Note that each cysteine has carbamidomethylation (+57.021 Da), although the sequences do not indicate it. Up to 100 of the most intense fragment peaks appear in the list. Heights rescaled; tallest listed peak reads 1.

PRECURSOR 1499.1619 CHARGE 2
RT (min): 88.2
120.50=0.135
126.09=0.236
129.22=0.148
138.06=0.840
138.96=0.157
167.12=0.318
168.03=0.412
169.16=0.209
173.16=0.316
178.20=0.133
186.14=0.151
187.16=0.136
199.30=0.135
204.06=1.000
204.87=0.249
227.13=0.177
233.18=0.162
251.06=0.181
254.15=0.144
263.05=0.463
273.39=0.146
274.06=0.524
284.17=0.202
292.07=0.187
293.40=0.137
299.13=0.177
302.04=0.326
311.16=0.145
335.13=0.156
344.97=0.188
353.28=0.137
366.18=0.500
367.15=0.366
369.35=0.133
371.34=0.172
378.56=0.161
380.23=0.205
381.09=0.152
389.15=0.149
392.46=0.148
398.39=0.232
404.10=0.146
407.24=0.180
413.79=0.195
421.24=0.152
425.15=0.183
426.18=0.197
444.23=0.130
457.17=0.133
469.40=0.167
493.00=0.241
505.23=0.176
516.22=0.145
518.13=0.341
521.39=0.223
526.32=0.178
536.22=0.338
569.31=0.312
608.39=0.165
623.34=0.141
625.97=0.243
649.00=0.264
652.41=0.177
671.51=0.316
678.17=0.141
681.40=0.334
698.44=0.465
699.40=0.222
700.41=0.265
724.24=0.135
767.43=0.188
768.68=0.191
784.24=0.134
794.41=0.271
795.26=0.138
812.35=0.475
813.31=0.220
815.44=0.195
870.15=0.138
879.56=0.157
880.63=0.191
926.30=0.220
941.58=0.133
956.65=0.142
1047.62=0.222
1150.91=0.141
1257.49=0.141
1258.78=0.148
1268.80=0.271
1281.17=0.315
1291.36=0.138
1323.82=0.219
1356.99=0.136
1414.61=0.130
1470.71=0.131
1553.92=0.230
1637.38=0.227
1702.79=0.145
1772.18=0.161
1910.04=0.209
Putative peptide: DWSFYLLYYTEFTPTEKDEYACR
Estimated confidence: firm
Elemental formula: C140H189N29O43S; Calculated mass: 2996.3215 Da; Precursor mass error: -4.1 ppm; Intensity explained: 20%; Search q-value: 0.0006; From protein: Beta-2-microglobulin (B2M, P61769); Taxon: Homo sapiens; Residues whose order the peaks leave open: D1-W2, Y5-L6, L7-T13, P14-E16, K17-D18, Y20-A21, C22-R23
Interpreted peaks:
* 274.06 = a2
* 284.17 = b2-18
* 302.04 = b2
* 335.13 = y2
* 389.15 = b3
* 518.13 = b4-18
* 536.22 = b4
* 569.31 = y4
* 698.44 = y5
* 784.24 = a6
* 794.41 = b6-18
* 795.26 = b6-18 13C
* 812.35 = b6
* 941.58 = y7
* 1268.80 = y10
* 1910.04 = y15 or b15-18

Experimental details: The sample derives from Homo sapiens. The sample: material: cerebrospinal fluid; time: first demyelinating attack. Proteolysis: trypsin. Source instrument: Orbitrap Fusion. Low-resolution MS/MS; allow 0.5 m/z on fragment masses.